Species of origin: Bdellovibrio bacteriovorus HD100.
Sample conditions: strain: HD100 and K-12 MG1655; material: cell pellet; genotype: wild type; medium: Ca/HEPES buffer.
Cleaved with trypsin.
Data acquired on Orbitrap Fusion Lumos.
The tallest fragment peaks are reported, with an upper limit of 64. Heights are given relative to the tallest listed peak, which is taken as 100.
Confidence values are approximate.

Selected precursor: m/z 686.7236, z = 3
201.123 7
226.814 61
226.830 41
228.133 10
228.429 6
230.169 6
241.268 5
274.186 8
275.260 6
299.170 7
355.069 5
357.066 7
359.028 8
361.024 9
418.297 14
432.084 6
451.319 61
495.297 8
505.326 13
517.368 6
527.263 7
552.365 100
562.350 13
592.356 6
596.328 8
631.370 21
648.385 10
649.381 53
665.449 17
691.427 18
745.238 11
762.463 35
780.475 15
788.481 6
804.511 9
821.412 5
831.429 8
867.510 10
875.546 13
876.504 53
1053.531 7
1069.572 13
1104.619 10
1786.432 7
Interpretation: (tmtpro)-LSGSLNLDSSDITK(tmtpro) (almost certain, 99%)
Modifications: a TMTpro tag on the N-terminus and a TMTpro tag on K14
Molecular formula: C76[13C]14H154N18[15N]4O31
Theoretical neutral mass: 2057.1501 Da
Precursor error: -0.6 ppm
Protein match: Lipid/polyisoprenoid-binding YceI-like domain-containing protein (Bd2836, Q6MJE2)
Protein positions: 34-47
Residues whose order the peaks leave open: none
Peak identities: {"552.365": "y2", "451.319": "y1", "876.504": "b6", "649.381": "b4", "762.463": "b5", "631.370": "b4-H2O", "665.449": "y3", "780.475": "y4", "418.297": "b1", "505.326": "b2", "562.350": "b3", "1069.572": "y7", "1104.619": "b8", "228.133": "internal LN", "867.510": "y5", "201.123": "internal SL"}